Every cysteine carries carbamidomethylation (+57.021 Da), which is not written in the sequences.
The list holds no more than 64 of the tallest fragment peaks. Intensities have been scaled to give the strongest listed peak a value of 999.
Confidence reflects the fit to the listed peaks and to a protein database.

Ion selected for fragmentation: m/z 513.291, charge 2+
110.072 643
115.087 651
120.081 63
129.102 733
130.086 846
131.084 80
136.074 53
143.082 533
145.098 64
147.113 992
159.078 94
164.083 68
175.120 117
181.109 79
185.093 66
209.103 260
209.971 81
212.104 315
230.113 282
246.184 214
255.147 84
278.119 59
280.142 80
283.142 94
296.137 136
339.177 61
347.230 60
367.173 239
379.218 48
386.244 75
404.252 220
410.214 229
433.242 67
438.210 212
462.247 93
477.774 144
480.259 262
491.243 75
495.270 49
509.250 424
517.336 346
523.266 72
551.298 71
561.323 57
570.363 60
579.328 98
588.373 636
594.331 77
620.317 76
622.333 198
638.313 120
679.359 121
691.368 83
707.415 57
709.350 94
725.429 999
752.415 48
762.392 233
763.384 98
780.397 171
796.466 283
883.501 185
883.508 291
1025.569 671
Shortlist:
  AASAHAIGTVK [secure]
Explained intensity: 83%; Cleavages seen: 10 of 10; Taxon: Rattus norvegicus; Measured neutral mass: 1024.567 Da; Order not fixed by the main ion series: none
Peak labels:
  110.072 immonium H
  115.087 a2
  129.102 y1-H2O
  130.086 y1-NH3
  143.082 b2
  147.113 y1
  159.078 AS internal
  181.109 AH-CO internal
  209.103 AH internal
  212.104 b3-H2O
  230.113 b3
  246.184 y2
  280.142 AHA internal
  283.142 b4-H2O
  296.137 SAH internal
  347.230 y3
  367.173 ASAH internal
  386.244 y4-H2O
  404.252 y4
  410.214 a5
  433.242 y9-H2O(2+)
  438.210 b5
  477.774 y10(2+)
  491.243 b6-H2O
  509.250 b6
  517.336 y5
  570.363 y6-H2O
  588.373 y6
  622.333 b7
  679.359 b8
  707.415 y7-H2O
  725.429 y7
  762.392 b9-H2O
  780.397 b9
  796.466 y8
  883.501 y9
  1025.569 prec

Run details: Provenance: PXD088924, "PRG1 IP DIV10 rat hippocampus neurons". The sample was taken from Rattus norvegicus. Sample details: material: primary hippocampal neurons, immunoprecipitate; time: 10 days in vitro. Digestion of the proteins employed trypsin. Note that the instrument was Q Exactive HF-X. Where isotope peaks gave a fragment's charge, it was converted to its singly charged m/z.